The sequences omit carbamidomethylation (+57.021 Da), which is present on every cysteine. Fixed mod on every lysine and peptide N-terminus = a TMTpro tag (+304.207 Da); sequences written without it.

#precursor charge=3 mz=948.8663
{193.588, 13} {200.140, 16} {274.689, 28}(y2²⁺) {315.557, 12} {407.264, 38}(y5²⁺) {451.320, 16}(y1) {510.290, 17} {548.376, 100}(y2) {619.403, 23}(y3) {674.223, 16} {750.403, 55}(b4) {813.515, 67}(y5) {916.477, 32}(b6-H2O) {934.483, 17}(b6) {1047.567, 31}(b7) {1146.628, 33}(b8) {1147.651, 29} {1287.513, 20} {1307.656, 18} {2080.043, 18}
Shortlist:
1. QSTEPSIVMPSIGLSAEPPAPK [highly likely]
Mods: only the fixed ones; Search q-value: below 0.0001; Stretches of unproven order: Q1-E4, P5-S6, M9-E17

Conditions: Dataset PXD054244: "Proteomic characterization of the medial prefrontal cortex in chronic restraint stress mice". The biological source of the sample is Mus musculus. The sample: material: medial prefrontal cortex. Digestion was done with trypsin. Spectrometer: Orbitrap Fusion Lumos.